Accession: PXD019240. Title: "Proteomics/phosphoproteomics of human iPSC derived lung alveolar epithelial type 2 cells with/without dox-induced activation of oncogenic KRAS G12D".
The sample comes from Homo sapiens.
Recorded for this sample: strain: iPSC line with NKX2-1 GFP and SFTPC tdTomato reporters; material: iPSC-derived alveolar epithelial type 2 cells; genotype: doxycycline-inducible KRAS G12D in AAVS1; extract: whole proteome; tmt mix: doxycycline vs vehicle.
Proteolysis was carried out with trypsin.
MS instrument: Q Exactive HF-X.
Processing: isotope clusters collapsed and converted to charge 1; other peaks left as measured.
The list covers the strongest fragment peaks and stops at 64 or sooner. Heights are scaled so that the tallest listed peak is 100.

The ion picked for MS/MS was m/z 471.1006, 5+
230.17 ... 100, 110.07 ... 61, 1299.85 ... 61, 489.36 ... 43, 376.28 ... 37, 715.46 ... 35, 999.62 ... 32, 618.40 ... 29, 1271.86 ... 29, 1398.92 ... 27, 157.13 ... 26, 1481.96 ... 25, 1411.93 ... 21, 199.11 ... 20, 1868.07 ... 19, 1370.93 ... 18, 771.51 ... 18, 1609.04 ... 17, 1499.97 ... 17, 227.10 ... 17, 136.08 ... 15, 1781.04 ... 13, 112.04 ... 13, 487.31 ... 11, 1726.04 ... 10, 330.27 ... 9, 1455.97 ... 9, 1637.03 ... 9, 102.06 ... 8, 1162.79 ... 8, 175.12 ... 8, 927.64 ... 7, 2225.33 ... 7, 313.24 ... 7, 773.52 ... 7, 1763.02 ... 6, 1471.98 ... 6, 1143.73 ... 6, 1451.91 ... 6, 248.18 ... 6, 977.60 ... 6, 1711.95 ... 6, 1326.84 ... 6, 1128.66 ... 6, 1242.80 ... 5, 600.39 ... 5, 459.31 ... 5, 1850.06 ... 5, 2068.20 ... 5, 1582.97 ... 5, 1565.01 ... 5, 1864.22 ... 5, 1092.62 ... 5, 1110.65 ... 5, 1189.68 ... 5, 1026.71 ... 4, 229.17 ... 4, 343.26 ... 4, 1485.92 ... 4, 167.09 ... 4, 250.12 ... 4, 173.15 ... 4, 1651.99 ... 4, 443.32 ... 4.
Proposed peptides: {"(+229.16)-FK(+229.16)K(+229.16)AHVTHPELK(+229.16)": "99%"}
Modified residues: a TMT 6/10/11-plex tag on the N-terminus, a TMT 6/10/11-plex tag on K2, a TMT 6/10/11-plex tag on K3 and a TMT 6/10/11-plex tag on K12 | Monoisotopic mass: 2350.4660 Da | Error: +0.2 ppm | Cleavages seen: 8 of 11 | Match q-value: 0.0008 | Protein match: Ribosome biogenesis protein NSA2 homolog (NSA2, O95478) | Location: 178-189 | Stretches of unproven order: F1-A4
Interpreted peaks: 102.06 (imm(E)), 110.07 (imm(H)), 230.17 (whole tag), 376.28 (y1), 489.36 (y2), 600.39 (y3-H2O), 618.40 (y3), 715.46 (y4), 1162.79 (b4), 1271.86 (a5), 1299.85 (b5), 1370.93 (a6), 1398.92 (b6), 1471.98 (a7), 1481.96 (b7-H2O), 1499.97 (b7), 1609.04 (a8), 1637.03 (b8)